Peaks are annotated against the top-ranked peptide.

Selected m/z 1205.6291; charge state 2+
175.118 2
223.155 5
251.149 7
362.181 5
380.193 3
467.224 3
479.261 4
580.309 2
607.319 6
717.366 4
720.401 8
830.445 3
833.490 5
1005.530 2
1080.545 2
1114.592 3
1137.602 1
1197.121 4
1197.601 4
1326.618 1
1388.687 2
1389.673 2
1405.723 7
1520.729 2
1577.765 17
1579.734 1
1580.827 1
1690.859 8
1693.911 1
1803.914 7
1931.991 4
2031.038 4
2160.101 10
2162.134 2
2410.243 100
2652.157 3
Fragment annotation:
175.118 y1 +R
467.224 y3 +YE
580.309 y4 +L
717.366 y5 +H
830.445 y6 +L
1114.592 y9 +GNI
1405.723 y11 +QY
1520.729 y12 +D
1577.765 y13 +G
1690.859 y14 +L
1803.914 y15 +I
1931.991 y16 +Q
2031.038 y17 +V
2160.101 y18 +E
1080.545 y18²⁺
251.149 b2 +HI
380.193 b3 +E
479.261 b4 +V
607.319 b5 +Q
720.401 b6 +I
833.490 b7 +L
1005.530 b9 +GD
1580.827 b14
1693.911 b15 +L
1388.687 y11-NH3
362.181 b3-H2O
223.155 a2
1197.121 prec-NH3²⁺
2410.243 prec
Peptide call: HIEVQILGDQYGNILHLYER
Estimated confidence: near certain, 99%
Modifications: none; Chemical formula: C109H168N30O32; Precursor mass error: -0.2 ppm; Share of listed intensity explained: 94%; Protein match: Pyruvate carboxylase, mitochondrial (PC, P11498); Taxon: Homo sapiens; Order not fixed by the main ion series: H1-I2, Q10-Y11, G12-I14, Y18-E19

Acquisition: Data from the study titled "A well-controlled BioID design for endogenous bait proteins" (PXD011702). Source organism: Homo sapiens. Recorded for this sample: strain: HCT116; material: cells; treatment: doxorubicin and biotin; dose: doxorubicin 1 µM; biotin 50 µM; time: 24 h; medium: McCoy's 5A with dialyzed FBS; extract: streptavidin enrichment of biotinylated proteins. Protein cleavage by trypsin. MS used: Q Exactive. Fragment m/z values are singly charged equivalents where a charge could be assigned, and as recorded otherwise.